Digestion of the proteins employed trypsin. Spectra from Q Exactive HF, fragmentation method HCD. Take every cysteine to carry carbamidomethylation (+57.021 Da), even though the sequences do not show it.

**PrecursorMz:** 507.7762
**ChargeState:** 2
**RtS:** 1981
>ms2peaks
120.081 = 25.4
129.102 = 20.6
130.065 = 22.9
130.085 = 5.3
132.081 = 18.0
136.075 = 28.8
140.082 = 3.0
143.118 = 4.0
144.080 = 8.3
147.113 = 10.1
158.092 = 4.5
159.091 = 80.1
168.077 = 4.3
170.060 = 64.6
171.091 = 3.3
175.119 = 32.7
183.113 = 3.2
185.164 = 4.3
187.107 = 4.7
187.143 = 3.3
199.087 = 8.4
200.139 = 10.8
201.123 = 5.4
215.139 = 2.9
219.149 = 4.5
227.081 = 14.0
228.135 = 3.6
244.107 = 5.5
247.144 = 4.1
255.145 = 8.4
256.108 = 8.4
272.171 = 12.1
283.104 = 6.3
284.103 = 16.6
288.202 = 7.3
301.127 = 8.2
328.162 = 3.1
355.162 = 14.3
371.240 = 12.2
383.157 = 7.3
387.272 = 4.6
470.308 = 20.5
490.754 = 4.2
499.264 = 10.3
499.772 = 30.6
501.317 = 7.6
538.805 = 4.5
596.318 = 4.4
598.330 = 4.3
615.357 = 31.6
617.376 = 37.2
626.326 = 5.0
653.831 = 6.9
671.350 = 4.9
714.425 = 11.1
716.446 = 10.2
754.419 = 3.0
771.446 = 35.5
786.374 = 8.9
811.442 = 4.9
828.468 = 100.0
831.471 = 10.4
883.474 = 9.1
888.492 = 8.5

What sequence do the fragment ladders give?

Charge 2+ and m/z 507.7762 put the neutral mass of the precursor at 1013.538 Da.

y ladder from the C-terminus, baseline water + proton = 19.018:
y1 175.119: +156.101 = R
y2 288.202: +113.083 = L/I
y3 387.272: +99.070 = V
y4 501.317: +114.045 = N
y5 615.357: +114.040 = N
y6 714.425: +99.068 = V
y7 771.446: +57.021 = G
y8 828.468: +57.022 = G
MH+ - last y ion: 186.08 = W

b ladder, starting at 1.007 for a proton, read from the N-terminus:
b2 244.107: +243.100 = possibly D + Q, or E + N, or G + W (order not shown)
b3 301.127: +57.020 = G

Peptide: WGGVNNVLR | calculated mass: 1013.541 Da. Telling L from I takes more than these masses.

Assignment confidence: 99%
What each peak is: {"175.119": "y1", "288.202": "y2", "387.272": "y3", "501.317": "y4", "615.357": "y5", "714.425": "y6", "771.446": "y7", "828.468": "y8", "244.107": "b2", "301.127": "b3", "158.092": "y1-NH3", "598.330": "y5-NH3", "754.419": "y7-NH3", "811.442": "y8-NH3", "499.264": "precursor-NH3++", "328.162": "VNN internal", "159.091": "imm W"}